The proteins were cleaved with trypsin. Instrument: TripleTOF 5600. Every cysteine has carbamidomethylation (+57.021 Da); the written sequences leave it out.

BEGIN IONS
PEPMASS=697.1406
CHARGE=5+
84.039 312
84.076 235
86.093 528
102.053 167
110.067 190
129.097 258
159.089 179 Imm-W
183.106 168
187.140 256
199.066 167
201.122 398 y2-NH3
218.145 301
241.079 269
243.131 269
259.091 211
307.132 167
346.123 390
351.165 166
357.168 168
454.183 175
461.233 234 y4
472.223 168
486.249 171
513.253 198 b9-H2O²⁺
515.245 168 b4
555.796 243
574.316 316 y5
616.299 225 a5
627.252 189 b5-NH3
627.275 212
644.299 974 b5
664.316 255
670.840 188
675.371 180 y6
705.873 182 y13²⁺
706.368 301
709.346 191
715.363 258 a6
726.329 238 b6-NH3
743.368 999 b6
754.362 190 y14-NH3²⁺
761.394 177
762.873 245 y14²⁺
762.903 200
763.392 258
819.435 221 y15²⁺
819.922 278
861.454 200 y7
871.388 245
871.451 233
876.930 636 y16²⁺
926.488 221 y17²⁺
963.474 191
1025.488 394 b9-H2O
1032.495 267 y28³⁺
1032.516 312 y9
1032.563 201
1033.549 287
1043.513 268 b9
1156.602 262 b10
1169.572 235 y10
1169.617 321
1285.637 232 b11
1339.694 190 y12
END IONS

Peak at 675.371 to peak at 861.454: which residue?
The match is tryptophan (W): gap 186.083, residue mass 186.079.

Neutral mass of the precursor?
3480.667 Da, i.e. (m/z − 1.00728) × 5.

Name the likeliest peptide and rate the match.
KEEQEVQATLESEEVDLNAGLHGNWTLENAK
Probability: 99%